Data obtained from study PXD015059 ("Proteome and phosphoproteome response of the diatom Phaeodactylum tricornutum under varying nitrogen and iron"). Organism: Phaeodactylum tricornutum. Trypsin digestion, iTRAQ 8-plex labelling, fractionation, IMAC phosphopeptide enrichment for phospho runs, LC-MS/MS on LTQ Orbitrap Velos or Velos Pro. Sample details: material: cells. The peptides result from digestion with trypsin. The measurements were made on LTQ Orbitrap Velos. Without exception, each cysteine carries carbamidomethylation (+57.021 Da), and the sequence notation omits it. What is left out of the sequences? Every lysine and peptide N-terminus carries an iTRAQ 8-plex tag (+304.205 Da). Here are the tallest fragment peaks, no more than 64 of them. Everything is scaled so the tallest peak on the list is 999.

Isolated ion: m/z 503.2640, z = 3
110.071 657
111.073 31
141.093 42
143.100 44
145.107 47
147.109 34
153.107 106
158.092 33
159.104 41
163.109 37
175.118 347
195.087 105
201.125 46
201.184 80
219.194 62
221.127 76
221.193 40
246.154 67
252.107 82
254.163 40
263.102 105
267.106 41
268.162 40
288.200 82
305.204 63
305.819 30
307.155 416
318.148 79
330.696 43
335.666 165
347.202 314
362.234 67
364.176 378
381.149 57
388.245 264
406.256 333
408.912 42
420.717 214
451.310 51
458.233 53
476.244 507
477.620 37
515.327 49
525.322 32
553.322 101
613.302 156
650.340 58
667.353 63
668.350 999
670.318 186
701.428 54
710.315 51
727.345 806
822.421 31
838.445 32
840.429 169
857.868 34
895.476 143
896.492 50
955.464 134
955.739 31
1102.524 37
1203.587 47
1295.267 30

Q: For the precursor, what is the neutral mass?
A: 1506.770 Da; that is (m/z − 1.00728) times 3.

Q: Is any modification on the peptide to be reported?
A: Nope.

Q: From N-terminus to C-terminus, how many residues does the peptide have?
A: It contains 11 residues.

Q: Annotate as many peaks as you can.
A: y1 +R = 175.118, y2 +A = 246.154, y3 +T = 347.202, y4 +E = 476.244, y5 +H = 613.302, y5++ = 307.155, y6 +G = 670.318, y6++ = 335.666, y7 +G = 727.345, y7++ = 364.176, y8 +L = 840.429, y8++ = 420.717, y9 +D = 955.464, y10 +F = 1102.524, b1 +T = 406.256, b2 +F = 553.322, b3 +D = 668.350, b5 +LG = 838.445, b6 +G = 895.476, y1-NH3 = 158.092, y4-H2O = 458.233, y7-NH3 = 710.315, y8-H2O = 822.421, b3-H2O = 650.340, int(GH) = 195.087, int(GGH) = 252.107, int(FD) = 263.102, int(HE) = 267.106, int(GGHE) = 381.149, imm H = 110.071, imm H 13C = 111.073

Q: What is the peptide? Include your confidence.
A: TFDLGGHETAR
Conf.: confident
Alternative assignments: n/a

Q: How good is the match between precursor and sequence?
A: The calculated value is m/z 503.2651, and the resulting error is -2.1 ppm.

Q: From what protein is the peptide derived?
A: Uncharacterized protein (Sar1a, B7FXX2), residues 68 to 78.